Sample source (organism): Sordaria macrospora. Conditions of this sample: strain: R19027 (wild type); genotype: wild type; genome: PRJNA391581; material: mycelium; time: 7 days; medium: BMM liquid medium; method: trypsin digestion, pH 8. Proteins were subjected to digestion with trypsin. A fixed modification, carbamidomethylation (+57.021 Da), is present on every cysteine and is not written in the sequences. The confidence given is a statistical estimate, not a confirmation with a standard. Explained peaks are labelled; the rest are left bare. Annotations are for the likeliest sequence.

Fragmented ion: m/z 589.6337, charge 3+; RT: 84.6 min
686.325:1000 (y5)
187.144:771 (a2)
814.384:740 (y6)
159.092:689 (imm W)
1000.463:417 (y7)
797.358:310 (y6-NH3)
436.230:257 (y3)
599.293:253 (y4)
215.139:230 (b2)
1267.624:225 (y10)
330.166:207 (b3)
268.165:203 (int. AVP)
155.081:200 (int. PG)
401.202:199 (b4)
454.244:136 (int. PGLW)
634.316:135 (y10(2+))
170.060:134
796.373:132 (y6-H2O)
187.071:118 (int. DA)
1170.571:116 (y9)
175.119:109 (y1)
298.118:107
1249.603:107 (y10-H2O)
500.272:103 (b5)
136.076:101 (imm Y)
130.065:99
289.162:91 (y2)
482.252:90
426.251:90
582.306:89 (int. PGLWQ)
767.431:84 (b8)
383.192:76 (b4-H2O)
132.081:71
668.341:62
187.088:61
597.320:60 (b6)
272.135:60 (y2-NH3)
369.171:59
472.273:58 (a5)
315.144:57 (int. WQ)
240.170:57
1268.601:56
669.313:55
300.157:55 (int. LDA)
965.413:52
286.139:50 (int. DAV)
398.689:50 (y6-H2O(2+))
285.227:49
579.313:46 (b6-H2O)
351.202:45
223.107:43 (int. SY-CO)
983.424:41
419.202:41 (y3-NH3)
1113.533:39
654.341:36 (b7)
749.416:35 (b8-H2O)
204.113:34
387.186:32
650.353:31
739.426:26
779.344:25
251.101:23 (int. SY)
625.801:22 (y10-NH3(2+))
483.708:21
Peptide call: TLDAVPGLWQSYFNR
Chance of being right: 99%
Modifications: none; Explained intensity: 85%; Protein: Glutaminase GtaA (SMACR_06286, A0A8S8ZZ04); Residues: 291-305; Protein's organism: Sordaria macrospora; Measured neutral mass: 1765.879 Da; Stretches of unproven order: T1-L2